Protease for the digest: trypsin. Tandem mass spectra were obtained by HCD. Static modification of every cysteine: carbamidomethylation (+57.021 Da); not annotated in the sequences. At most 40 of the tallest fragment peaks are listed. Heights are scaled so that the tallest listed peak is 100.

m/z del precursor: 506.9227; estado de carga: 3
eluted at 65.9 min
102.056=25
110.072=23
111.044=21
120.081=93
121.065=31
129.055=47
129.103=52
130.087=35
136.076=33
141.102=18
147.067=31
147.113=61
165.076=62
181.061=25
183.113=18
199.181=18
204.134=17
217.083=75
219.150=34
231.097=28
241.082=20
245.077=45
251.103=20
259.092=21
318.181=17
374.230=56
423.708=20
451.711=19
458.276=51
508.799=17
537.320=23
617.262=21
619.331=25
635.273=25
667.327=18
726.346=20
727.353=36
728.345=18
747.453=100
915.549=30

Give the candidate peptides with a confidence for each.
DEEETPAPIYRAK
Confidence: 99%

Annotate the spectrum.
102.056 is E immonium; 129.103 is y(1)-H2O; 130.087 is y(1)-NH3; 136.076 is Y immonium; 147.113 is y(1); 217.083 is a(2); 245.077 is b(2); 374.230 is y(6)++; 458.276 is y(8)++; 508.799 is y(9)++; 537.320 is y(4); 747.453 is y(6); 915.549 is y(8)

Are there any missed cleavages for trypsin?
Missed after R11; count 1.